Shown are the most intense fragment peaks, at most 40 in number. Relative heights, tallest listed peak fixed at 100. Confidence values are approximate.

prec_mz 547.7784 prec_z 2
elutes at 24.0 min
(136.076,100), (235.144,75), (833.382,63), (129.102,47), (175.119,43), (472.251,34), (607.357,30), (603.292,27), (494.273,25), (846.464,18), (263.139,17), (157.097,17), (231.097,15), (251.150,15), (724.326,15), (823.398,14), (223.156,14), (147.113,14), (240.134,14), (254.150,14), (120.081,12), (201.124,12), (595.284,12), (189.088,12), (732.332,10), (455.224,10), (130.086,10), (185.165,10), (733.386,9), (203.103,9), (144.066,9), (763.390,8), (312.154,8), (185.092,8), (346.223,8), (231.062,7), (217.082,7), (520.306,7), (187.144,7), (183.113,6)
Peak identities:
y1+	175.119
y5+	595.284
y6+	724.326
y7+	823.398
b3-H2O+	254.150
imm(Y)	136.076
Putative peptide: GTIVEYGAER
Match confidence: 85%
Next best: DDEKLTAFR (prob. 5%)
Mods: none | Elemental formula: C47H75N13O17 | Theoretical neutral mass: 1093.5404 Da | Mass error: +1.7 ppm | Bonds covered: 4 of 9 | Source protein: DnaJ homolog subfamily C member 11 (Dnajc11, Q5U458) | Location: 332-341 | Species: Mus musculus | Precursor neutral mass: 1093.542 Da | Order not fixed by the main ion series: G1-I3, Y6-E9

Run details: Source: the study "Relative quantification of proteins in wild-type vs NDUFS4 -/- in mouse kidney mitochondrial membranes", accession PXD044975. Taxon: Mus musculus. Sample conditions: material: kidney mitochondrial membranes; genotype: wild type; health: healthy; time: age 4-5 weeks. The digestion used trypsin. The measurements used Q Exactive HF as the mass spectrometer and HCD for fragmentation.